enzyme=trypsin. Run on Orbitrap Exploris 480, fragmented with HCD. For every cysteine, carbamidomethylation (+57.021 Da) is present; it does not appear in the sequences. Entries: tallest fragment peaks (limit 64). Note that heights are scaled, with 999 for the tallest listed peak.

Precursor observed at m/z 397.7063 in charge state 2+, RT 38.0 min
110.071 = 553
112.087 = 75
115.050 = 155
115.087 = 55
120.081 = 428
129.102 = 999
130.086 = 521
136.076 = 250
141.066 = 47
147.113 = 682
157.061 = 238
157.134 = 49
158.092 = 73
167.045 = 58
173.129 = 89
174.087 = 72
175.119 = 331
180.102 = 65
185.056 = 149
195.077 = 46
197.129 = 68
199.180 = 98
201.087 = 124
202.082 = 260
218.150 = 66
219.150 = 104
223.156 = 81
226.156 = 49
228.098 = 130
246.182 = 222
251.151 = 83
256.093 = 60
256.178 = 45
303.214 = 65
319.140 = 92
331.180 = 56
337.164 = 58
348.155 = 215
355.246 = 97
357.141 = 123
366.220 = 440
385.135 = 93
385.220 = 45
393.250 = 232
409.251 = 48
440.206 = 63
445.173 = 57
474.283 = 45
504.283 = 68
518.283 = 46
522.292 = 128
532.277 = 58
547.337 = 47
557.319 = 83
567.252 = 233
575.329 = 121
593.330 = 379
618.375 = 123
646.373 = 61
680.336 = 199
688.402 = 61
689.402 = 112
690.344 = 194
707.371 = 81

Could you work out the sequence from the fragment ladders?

Neutral precursor mass: 793.398 Da, from m/z 397.7063 at charge 2+.

y series, C-terminal end first, starting from the mass of water plus a proton (19.018):
y1 147.113: +128.095 = K
y2 246.182: +99.069 = V
y3 393.250: +147.068 = F
y4 522.292: +129.042 = E
y5 593.330: +71.038 = A
y6 707.371: +114.041 = N
Between the last y ion and the whole peptide (MH+): 87.03 = S

The peptide SNAEFVK is the match, with a theoretical mass of 793.397 Da.

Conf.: secure, 99%
Fragment annotation: {"120.081": "immonium F", "129.102": "y1-H2O+", "130.086": "y1-NH3+", "147.113": "y1+", "174.087": "a2+", "185.056": "b2-NH3+", "202.082": "b2+", "246.182": "y2+", "256.093": "b3-NH3+", "348.155": "int AEF", "385.135": "b4-NH3+", "393.250": "y3+", "504.283": "y4-H2O+", "522.292": "y4+", "593.330": "y5+", "690.344": "y6-NH3+", "707.371": "y6+"}